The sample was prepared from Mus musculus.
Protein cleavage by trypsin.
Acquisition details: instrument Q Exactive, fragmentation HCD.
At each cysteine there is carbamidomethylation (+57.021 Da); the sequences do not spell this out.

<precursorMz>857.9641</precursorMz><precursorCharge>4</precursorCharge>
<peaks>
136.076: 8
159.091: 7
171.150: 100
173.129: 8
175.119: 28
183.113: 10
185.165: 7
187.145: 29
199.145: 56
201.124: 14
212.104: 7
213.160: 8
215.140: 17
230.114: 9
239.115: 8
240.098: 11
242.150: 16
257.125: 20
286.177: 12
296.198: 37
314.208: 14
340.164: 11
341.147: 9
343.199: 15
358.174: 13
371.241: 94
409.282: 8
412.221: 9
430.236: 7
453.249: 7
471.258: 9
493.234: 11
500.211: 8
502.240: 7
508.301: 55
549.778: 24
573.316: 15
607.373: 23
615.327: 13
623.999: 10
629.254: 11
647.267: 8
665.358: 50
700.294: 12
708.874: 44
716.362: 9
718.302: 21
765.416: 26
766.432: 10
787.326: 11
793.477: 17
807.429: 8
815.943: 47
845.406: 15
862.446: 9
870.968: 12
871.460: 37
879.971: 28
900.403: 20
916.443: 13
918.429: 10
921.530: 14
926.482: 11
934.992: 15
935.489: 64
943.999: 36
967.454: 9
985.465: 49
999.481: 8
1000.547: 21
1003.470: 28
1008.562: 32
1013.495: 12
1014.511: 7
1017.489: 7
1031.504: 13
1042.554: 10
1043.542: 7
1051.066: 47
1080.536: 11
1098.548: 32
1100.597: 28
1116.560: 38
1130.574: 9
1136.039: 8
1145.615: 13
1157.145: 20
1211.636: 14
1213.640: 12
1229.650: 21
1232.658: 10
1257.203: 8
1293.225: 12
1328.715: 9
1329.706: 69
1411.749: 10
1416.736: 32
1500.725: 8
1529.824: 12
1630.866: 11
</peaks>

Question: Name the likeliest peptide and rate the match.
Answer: VVSGSGTQEASILVTIQQTLSPSHSQSVVHPVR
Probability: 0.99

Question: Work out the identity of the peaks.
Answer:
171.15,a2
173.13,int SI-CO
175.12,y1
183.11,int SI-H2O
185.17,int LV-CO
187.15,int TI-CO
199.15,b2
201.12,int SI
212.10,int TQ-H2O
213.16,int LV
215.14,int TI
230.11,int TQ
242.15,int IQ
257.13,int QQ
286.18,b3
296.20,int SIL-H2O
314.21,int SIL
340.16,int QQT-H2O
343.20,b4
358.17,int QQT
371.24,y3
412.22,b5-H2O
430.24,b5
471.26,int TIQQ
508.30,y4
573.32,y10^2+
607.37,y5
665.36,y12^2+
708.87,y13^2+
716.36,b8
765.42,y14^2+
793.48,y7
807.43,y15-NH3^2+
815.94,y15^2+
845.41,b9
870.97,y16-H2O^2+
871.46,y16-NH3^2+
879.97,y16^2+
916.44,b10
921.53,y8
934.99,y17-H2O^2+
935.49,y17-NH3^2+
944.00,y17^2+
985.47,b11-H2O
1000.55,y18^2+
1003.47,b11
1008.56,y9
1042.55,y19-NH3^2+
1051.07,y19^2+
1098.55,b12-H2O
1100.60,y20^2+
1116.56,b12
1145.62,y10
1157.15,y21^2+
1211.64,b13-H2O
1229.65,b13
1232.66,y11
1257.20,y23^2+
1328.72,b14
1329.71,y12
1411.75,b28^2+
1416.74,y13
1529.82,y14
1630.87,y15

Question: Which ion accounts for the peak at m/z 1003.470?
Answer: The peak at m/z 1003.470 comes from b11, that is, the first 11 residues (VVSGSGTQEAS), charge 1+.